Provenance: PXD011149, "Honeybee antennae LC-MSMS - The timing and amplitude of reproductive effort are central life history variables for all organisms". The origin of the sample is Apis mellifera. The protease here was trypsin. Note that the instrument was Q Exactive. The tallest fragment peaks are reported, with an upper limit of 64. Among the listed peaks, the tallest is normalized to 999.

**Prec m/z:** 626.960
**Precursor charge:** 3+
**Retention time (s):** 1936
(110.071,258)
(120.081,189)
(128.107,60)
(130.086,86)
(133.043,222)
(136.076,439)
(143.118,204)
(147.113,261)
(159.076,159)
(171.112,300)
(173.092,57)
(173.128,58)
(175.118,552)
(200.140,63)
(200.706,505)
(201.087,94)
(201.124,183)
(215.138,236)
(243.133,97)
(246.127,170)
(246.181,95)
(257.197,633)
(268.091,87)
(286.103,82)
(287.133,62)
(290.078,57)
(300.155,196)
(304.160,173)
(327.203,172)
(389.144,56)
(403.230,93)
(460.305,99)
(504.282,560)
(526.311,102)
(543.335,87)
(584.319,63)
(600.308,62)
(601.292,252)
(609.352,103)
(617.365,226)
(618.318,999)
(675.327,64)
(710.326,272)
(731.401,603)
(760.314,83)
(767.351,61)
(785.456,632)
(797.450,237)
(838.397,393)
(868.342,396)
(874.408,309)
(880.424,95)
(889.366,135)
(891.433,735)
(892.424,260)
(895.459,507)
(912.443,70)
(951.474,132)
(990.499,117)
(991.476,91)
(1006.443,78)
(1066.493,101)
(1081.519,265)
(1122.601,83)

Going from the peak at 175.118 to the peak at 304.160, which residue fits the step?
The spacing comes out at 129.042. That corresponds to glutamate (E), residue mass 129.043.

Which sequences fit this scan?
LKNDEC[+57.0215]EVC[+57.0215]INTVER 99%

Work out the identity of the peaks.
- y(1), 175.118
- y(2), 304.160
- y(3), 403.230
- y(4), 504.282
- y(5), 618.318
- y(6), 731.401
- y(7), 891.433
- y(8), 990.499
- b(7), 889.366
- y(2)-NH3, 287.133
- y(5)-NH3, 601.292
- y(7)-NH3, 874.408
- Imm-C(cam), 133.043

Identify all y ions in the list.
y1, y2, y3, y4, y5, y6, y7 and y8.